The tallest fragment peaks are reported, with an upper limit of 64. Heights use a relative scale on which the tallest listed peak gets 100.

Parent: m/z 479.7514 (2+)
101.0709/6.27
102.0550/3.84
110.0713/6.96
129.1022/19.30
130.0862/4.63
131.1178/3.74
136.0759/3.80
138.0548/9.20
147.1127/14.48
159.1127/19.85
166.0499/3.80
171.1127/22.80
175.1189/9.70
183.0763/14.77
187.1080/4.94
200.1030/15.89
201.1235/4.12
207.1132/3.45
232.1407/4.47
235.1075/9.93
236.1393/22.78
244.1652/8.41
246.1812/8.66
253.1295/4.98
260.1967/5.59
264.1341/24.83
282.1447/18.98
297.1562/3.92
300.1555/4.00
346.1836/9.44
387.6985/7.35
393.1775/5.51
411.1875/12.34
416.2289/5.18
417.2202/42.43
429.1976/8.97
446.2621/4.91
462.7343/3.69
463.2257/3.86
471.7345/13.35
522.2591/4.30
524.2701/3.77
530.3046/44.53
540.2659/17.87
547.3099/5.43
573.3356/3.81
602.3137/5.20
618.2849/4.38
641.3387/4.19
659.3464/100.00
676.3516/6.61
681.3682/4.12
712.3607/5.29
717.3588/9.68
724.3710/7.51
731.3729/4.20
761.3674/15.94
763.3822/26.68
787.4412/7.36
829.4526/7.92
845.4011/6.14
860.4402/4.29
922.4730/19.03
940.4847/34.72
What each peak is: 175.1189 (y1+), 232.1407 (y2+), 346.1836 (y3+), 417.2202 (y4+), 530.3046 (y5+), 659.3464 (y6+), 787.4412 (y7+), 300.1555 (b2+), 429.1976 (b3+), 641.3387 (y6-H2O+), 282.1447 (b2-H2O+), 411.1875 (b3-H2O+), 524.2701 (b4-H2O+), 102.0550 (imm. E)
Leading candidate: (ac)-EKEIANGR [about even, 55%]; EK(ac)EIANGR [less likely, 30%]
The peaks do not settle the modification site.
Neutral mass: 957.488 Da

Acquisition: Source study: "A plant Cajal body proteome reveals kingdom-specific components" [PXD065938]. Organism(s): Nicotiana benthamiana. Proteolysis was carried out with trypsin. Note that fragments of known charge are reported as if singly charged.